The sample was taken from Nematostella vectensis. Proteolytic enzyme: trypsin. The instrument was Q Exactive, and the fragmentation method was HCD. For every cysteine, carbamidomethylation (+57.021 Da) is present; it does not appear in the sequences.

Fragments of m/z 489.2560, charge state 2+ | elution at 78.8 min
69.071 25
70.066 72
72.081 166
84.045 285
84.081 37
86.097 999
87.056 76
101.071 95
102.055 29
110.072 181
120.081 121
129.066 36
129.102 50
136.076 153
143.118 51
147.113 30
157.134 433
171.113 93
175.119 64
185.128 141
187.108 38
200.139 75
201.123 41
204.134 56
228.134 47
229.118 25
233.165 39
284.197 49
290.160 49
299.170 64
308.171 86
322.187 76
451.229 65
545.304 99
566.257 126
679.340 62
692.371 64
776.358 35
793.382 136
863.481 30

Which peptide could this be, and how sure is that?
1) ALNIDEFR, probability 0.99

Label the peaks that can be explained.
86.097,L/I immonium
157.134,a2
84.045,E-H2O immonium
185.128,b2
793.382,y6
566.257,y4
120.081,F immonium
322.187,y2
87.056,N immonium
200.139,int(LN-CO)
451.229,y3
175.119,y1
299.170,b3
679.340,y5
228.134,int(LN)
201.123,int(ID-CO)
776.358,y6-NH3
102.055,E immonium
229.118,int(ID)

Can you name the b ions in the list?
b2 and b3.